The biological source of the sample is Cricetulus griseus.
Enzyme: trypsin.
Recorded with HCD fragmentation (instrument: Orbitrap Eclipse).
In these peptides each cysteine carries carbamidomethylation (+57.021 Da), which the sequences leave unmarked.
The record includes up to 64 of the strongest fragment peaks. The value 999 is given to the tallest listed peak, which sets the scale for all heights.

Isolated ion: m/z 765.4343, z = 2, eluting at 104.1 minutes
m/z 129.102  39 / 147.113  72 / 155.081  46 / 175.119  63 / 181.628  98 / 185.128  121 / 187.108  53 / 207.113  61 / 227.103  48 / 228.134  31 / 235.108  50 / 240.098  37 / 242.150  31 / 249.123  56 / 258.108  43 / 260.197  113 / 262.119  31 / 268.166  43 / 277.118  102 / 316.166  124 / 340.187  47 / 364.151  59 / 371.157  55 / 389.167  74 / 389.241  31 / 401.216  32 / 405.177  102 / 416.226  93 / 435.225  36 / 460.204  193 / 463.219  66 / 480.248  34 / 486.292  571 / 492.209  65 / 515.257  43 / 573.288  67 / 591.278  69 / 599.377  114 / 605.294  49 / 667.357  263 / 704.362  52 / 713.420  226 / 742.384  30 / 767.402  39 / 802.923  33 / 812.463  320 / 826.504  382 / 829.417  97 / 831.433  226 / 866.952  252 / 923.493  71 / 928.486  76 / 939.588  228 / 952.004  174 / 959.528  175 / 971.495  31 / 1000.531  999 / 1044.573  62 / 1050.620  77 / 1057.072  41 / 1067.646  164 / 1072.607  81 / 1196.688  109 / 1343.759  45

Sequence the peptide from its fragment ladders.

For precursor m/z 765.4343 and charge 2+: neutral mass 1528.854 Da.

Beginning at water plus a proton (19.018), read the y ions from the C-terminus:
y1 147.113: +128.095 = K
y2 260.197: +113.084 = L/I
y3 389.241: +129.044 = E
y4 486.292: +97.051 = P
y5 599.377: +113.085 = L/I
y6 713.420: +114.043 = N
y7 826.504: +113.084 = L/I
y8 939.588: +113.084 = L/I
y9 1067.646: +128.058 = Q
y10 1196.688: +129.042 = E
y11 1343.759: +147.071 = F
Whole peptide (MH+) minus the last y ion: 186.10 = perhaps S + V (order unknown)

We read the b series from the N-terminus, starting from a proton (1.007):
b2 187.108: +186.101 = perhaps S + V (order unknown)
b4 463.219: +276.111 = perhaps E + F (order unknown)
b5 591.278: +128.059 = Q
b6 704.362: +113.084 = L/I
b(n) 1044.573: +340.211 = residues not identified by this step

The steps fix {186.101}FEQLLNLPELK, where a mass stands for residues that they leave open. Mass does not tell L from I, so L stands for either.

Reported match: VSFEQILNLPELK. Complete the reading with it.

Gap 186.101 -> VS (186.100)
Whole peptide: calculated 1528.850 Da, measured 1528.854.

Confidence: firm
Ions assigned:
147.113	y1
260.197	y2
389.241	y3
486.292	y4
599.377	y5
713.420	y6
826.504	y7
939.588	y8
1067.646	y9
1196.688	y10
1343.759	y11
187.108	b2
463.219	b4
591.278	b5
704.362	b6
1044.573	b9
129.102	y1-H2O
1050.620	y9-NH3
316.166	b3-H2O
435.225	a4
340.187	int LPE
364.151	int SFE
405.177	int FEQ
492.209	int SFEQ